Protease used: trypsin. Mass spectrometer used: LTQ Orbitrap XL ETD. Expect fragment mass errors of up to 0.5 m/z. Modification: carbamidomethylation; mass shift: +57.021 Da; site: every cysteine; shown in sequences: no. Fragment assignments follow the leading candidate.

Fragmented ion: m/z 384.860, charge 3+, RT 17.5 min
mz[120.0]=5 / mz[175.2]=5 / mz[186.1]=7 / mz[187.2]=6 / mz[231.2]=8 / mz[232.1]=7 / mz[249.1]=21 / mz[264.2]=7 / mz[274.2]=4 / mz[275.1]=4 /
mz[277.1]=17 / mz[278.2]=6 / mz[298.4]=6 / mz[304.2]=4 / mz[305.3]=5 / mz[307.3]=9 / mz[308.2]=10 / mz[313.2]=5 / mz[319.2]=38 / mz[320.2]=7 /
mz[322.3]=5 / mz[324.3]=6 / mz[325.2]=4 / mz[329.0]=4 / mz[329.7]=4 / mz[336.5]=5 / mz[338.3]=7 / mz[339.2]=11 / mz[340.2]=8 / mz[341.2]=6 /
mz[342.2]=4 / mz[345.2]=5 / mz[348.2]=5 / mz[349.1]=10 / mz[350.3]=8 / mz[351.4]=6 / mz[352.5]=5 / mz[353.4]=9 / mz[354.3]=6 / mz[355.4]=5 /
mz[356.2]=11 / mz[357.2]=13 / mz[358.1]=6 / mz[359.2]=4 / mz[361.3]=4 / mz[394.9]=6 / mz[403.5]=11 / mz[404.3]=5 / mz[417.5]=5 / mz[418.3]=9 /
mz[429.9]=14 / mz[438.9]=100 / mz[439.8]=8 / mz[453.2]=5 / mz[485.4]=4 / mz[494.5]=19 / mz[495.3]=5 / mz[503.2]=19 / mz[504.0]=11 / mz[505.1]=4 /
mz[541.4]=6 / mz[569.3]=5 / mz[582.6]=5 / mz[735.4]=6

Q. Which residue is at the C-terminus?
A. R = arginine.

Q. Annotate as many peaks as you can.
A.
  175.2 y(1)+ +R
  319.2 y(3)+ +SG
  418.3 y(4)+ +V
  438.9 y(9)++
  503.2 y(10)++ +E
  277.1 b(2)+ +FE
  735.4 b(7)+
  429.9 y(9)-H2O++
  494.5 y(10)-H2O++
  249.1 a(2)+

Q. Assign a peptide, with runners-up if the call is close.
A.
- FEGKDASVSGR, very high, 99%

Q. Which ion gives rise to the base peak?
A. The peak at m/z 438.9 belongs to y(9)++, i.e. the last 9 residues (GKDASVSGR), charge 2+.